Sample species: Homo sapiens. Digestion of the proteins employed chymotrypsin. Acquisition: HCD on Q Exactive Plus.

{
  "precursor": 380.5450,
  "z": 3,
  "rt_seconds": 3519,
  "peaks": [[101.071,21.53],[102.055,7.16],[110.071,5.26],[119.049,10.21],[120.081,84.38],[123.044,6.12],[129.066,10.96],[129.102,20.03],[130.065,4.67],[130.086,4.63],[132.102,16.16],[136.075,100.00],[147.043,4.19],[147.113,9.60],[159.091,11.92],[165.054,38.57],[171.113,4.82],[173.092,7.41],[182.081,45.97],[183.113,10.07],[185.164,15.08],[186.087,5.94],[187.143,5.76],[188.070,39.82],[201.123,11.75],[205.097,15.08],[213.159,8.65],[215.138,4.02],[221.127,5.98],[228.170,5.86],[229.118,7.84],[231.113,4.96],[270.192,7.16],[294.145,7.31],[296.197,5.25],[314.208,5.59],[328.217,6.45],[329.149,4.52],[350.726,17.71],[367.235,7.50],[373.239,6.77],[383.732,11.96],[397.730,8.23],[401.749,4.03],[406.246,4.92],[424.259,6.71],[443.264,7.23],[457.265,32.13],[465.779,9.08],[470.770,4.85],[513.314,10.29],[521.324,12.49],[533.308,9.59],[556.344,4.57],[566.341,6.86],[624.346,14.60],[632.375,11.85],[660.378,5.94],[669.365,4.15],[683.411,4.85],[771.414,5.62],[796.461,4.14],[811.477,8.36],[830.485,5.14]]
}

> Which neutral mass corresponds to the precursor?
It comes to 1138.613 Da, via (m/z − 1.00728) × 3.

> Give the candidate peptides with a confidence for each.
{"RIKDLGQFY": "99%"}

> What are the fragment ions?
* 136.08 = Imm-Y
* 120.08 = Imm-F
* 182.08 = y1
* 101.07 = Imm-Q
* 513.31 = b4
* 811.48 = b7
* 397.73 = b7-NH3++
* 270.19 = b2
* 406.25 = b7++
* 470.77 = b8-H2O++
* 329.15 = y2
Probably co-isolated: GAVKSLW, 2+, precursor 380.72. Ions: b2 129.07, y1 205.10, b5 443.26, y4 533.31, b6 556.34, y5 632.38